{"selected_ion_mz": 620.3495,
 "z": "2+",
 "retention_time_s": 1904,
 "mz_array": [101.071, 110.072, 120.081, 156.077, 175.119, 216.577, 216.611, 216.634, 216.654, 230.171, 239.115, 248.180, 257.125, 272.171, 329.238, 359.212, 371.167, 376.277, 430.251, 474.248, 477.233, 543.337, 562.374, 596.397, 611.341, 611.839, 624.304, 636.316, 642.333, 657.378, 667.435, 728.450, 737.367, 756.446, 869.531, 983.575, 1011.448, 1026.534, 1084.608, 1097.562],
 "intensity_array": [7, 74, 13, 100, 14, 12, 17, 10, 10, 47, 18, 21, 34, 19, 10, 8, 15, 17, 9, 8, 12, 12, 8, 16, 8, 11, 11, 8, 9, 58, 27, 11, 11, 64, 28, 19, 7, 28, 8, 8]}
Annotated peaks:
110.072 → immonium H
156.077 → y1+
230.171 → whole tag
239.115 → y2-H2O+
257.125 → y2+
359.212 → b1+
371.167 → y3+
430.251 → b2+
543.337 → b3+
611.341 → p-H2O++
611.839 → p-NH3++
657.378 → b4+
728.450 → a5+
756.446 → b5+
869.531 → b6+
983.575 → b7+
Best hit: [TMT6plex]-EALNVINTH
Assignment confidence: 99%
Molecular formula: C51[13C]4H91N14[15N]O17
Monoisotopic mass: 1238.6822 Da
Explained intensity: 62%
Bonds covered: 8 of 8
Cleavage: one end was not made by the enzyme

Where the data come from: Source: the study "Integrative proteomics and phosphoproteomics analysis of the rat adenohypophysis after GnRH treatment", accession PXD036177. Organism: Rattus norvegicus. Sample details: material: adenohypophysis; multiplexed conditions: negative control and GnRH (gonadorelin) treated. The peptides result from digestion with trypsin. Recorded with HCD fragmentation (instrument: Q Exactive HF).